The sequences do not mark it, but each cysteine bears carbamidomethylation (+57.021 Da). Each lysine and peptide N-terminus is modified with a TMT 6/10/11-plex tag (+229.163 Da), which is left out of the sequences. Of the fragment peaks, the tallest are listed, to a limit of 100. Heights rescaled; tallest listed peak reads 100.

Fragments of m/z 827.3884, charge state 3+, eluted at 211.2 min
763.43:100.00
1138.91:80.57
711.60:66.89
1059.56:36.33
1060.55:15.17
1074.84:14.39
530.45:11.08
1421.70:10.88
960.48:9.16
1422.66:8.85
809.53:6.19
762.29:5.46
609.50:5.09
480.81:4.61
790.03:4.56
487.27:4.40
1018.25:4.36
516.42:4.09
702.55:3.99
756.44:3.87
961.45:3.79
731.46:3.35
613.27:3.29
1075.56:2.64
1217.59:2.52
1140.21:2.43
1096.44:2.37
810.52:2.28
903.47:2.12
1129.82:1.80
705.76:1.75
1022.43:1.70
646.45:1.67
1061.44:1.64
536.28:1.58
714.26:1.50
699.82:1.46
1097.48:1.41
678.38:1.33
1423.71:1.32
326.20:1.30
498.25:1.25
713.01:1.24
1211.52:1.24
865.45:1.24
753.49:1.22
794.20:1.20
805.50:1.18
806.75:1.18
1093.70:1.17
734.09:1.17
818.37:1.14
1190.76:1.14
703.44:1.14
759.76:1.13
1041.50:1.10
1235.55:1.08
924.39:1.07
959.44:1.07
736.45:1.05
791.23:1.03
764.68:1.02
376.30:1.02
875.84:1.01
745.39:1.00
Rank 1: EQPFGDGVPLDGDDPEHIQW
Confidence: confident, 99%
Modified residues: only the fixed ones | Mass error: -2.5 ppm | Protein: NEDD8-activating enzyme E1 catalytic subunit (Uba3, Q99MI7) | Taxon: Rattus norvegicus | Observed mass: 2479.143 Da | Cleavage: one end was not made by the enzyme
Interpreted peaks: 1138.91 -> b19(2+), 711.60 -> y12(2+), 1059.56 -> b8, 1060.55 -> b8+i, 1074.84 -> b18(2+), 530.45 -> b8(2+), 1421.70 -> y12, 960.48 -> b7, 1422.66 -> y12+i, 809.53 -> y6, 480.81 -> b7(2+), 487.27 -> b2, 1018.25 -> b17(2+), 702.55 -> y12-H2O(2+), 961.45 -> b7+i, 731.46 -> b4, 1096.44 -> y9, 810.52 -> y6+i, 903.47 -> b6, 1097.48 -> y9+i, 1211.52 -> y10

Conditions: The material is from Rattus norvegicus. The digest was prepared with trypsin. These are CID spectra acquired on Orbitrap Fusion Lumos. Expect fragment mass errors of up to 0.5 m/z.